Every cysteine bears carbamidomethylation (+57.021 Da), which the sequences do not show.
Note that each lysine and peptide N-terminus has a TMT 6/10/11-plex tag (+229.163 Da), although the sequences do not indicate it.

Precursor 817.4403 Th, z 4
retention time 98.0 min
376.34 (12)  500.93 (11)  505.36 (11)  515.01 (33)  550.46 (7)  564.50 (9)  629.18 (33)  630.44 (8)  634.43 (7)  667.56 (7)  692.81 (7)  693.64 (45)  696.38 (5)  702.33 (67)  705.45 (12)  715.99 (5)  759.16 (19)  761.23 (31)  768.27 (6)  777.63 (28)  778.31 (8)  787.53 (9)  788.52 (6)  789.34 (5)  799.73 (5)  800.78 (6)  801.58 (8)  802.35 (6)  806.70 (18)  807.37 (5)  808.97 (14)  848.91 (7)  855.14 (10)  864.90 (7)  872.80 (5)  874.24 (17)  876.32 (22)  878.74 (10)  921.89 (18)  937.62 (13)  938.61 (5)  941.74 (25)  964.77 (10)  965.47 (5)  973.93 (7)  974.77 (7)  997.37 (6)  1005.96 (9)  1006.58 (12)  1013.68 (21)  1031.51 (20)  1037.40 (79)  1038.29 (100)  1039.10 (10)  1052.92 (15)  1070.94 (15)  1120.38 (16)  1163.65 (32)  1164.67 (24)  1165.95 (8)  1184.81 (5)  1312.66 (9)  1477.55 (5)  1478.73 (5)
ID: GKPTGEVEEMTEKPEMTAEEK - very strong, 99%
Modifications: only the fixed ones; Elemental formula: C129[13C]16H240N28[15N]4O47S2; Theoretical neutral mass: 3265.7233 Da; Error: +2.7 ppm; Backbone bonds with an ion: 14 of 20; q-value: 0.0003; Species: Homo sapiens; Observed mass: 3265.732 Da; Order not shown by the fragments: G1-G5, T11-E12, P14-E15
Fragment assignments: {"376.34": "y1", "505.36": "y2", "634.43": "y3", "705.45": "y4", "806.70": "y5", "937.62": "y6", "1163.65": "y8", "761.23": "y9²⁺", "876.32": "y11²⁺", "941.74": "y12²⁺", "1005.96": "y13²⁺", "1070.94": "y14²⁺", "1120.38": "y15²⁺", "1184.81": "y16²⁺", "515.01": "b6²⁺", "564.50": "b7²⁺", "629.18": "b8²⁺", "693.64": "b9²⁺", "759.16": "b10²⁺", "874.24": "b12²⁺", "1052.92": "b13²⁺", "702.33": "b13³⁺", "1165.95": "b15²⁺", "777.63": "b15³⁺", "855.14": "b17³⁺", "878.74": "b18³⁺", "921.89": "b19³⁺", "964.77": "b20³⁺", "938.61": "y6 iso1", "1164.67": "y8 iso1"}

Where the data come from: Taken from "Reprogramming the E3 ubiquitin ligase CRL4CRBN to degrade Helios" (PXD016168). The sample was obtained from Homo sapiens. For digestion, trypsin was used. The measurements used Orbitrap Fusion Lumos as the mass spectrometer and CID for fragmentation. Fragment tolerance: 0.5 m/z.